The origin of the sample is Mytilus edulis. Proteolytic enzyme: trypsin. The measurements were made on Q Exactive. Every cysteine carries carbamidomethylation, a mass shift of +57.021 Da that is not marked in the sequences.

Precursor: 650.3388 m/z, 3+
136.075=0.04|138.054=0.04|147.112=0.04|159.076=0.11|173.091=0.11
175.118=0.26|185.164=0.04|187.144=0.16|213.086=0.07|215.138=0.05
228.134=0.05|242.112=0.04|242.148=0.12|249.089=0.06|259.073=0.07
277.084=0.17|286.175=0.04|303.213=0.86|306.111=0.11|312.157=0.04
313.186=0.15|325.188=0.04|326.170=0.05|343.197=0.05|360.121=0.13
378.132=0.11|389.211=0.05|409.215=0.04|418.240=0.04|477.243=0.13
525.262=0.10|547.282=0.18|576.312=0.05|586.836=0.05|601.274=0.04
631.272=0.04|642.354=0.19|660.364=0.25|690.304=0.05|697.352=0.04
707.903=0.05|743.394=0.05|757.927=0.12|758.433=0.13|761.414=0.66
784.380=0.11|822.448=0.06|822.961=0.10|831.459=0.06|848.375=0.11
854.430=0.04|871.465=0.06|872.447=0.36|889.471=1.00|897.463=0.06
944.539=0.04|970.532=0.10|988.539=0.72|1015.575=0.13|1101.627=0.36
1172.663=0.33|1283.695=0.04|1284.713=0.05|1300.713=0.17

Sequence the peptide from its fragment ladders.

Precursor (3+) at m/z 650.3388: neutral mass 1947.995 Da.

For the y series, read from the C-terminus and start from water plus a proton (19.018):
y1 175.118: +156.100 = R
y2 303.213: +128.095 = K
y3 418.240: +115.027 = D
y4 547.282: +129.042 = E
y5 660.364: +113.082 = L/I
y6 761.414: +101.050 = T
y7 889.471: +128.057 = Q
y8 988.539: +99.068 = V
y9 1101.627: +113.088 = L/I
y10 1172.663: +71.036 = A
y11 1300.713: +128.050 = Q
Intact peptide (MH+) less the final y ion: 648.29 = a stretch that the mass alone does not identify

From the N-terminus, the b series, with one proton (1.007) as its origin:
b2 159.076: +158.069 = a gap that may be A + S, or G + T (this step gives no order)
b3 306.111: +147.035 = M(+15.99)
b? 848.375: +542.264 = a stretch that the mass alone does not identify

Given the precursor mass, the b ion at 306.111 and the y ion at 1300.713 break bonds that are 343.19 apart: a stretch that the mass alone does not identify

Together the steps give (158.069 Da)M[+15.9949](343.19 Da)QALVQTLEDKR, with each open stretch written as its mass. Read L as L or I.

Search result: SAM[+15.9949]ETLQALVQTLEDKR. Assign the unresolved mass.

SA accounts for the 158.069 gap (calc. 158.069).
ETL accounts for the 343.19 gap (calc. 343.174).
The whole peptide comes to 1947.994 Da, against 1947.995 measured.

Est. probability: 0.99
Assigned peaks:
b2: 159.076
y1: 175.118
int. TL-CO: 187.144
int. TL: 215.138
int. VQ: 228.134
b3-CH4SO: 242.112
int. LQ: 242.148
int. M[+15.9949]E-CO: 249.089
int. M[+15.9949]E-H2O: 259.073
int. M[+15.9949]E: 277.084
y2: 303.213
b3: 306.111
int. LQA: 313.186
int. TLQ-H2O: 325.188
int. TLQ: 343.197
int. M[+15.9949]ET-H2O: 360.121
int. M[+15.9949]ET: 378.132
y3: 418.240
y4: 547.282
y10++: 586.836
b6-H2O: 631.272
y5-H2O: 642.354
y5: 660.364
y13++: 757.927
y13++ 13C: 758.433
y6: 761.414
b8-CH4SO: 784.380
y14++: 822.448
b8: 848.375
y7-H2O: 871.465
y7-NH3: 872.447
y7: 889.471
b9-CH4SO: 897.463
y8-H2O: 970.532
y8: 988.539
y9: 1101.627
y10: 1172.663
y11-NH3: 1283.695
y11: 1300.713